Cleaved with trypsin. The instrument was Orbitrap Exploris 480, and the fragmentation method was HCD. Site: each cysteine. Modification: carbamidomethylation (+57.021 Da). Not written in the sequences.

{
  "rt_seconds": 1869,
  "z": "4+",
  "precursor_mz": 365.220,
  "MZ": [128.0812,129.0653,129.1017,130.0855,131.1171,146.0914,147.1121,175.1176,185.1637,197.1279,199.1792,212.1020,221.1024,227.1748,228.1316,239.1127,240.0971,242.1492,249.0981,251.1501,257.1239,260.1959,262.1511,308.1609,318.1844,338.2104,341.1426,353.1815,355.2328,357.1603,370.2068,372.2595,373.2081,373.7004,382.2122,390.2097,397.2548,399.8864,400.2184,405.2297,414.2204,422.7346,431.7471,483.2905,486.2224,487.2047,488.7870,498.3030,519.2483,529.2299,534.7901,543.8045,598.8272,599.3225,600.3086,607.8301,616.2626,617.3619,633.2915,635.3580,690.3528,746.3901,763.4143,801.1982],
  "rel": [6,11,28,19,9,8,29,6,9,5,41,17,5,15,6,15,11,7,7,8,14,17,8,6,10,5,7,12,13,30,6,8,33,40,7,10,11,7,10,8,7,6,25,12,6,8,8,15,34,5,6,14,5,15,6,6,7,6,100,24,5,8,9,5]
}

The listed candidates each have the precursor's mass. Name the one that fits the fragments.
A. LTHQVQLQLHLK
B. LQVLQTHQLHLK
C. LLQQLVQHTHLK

Answer: C
The number of matched b and y ions is 3 for A, 4 for B and 12 for C.

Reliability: 99%
Annotated peaks: 147.1121 is y1 +K; 260.1959 is y2 +L; 397.2548 is y3 +H; 498.3030 is y4 +T; 635.3580 is y5 +H; 318.1844 is y5(2+); 763.4143 is y6 +Q; 382.2122 is y6(2+); 431.7471 is y7(2+) +V; 227.1748 is b2 +LL; 355.2328 is b3 +Q; 483.2905 is b4 +Q; 129.1017 is y1-H2O; 130.0855 is y1-NH3; 746.3901 is y6-NH3; 373.2081 is y6-H2O(2+); 373.7004 is y6-NH3(2+); 543.8045 is y9-NH3(2+); 607.8301 is y10-NH3(2+); 199.1792 is a2; 221.1024 is HT-H2O internal; 228.1316 is VQ internal; 239.1127 is HT internal; 242.1492 is LQ internal; 251.1501 is HL internal; 257.1239 is QQ internal; 370.2068 is LQQ internal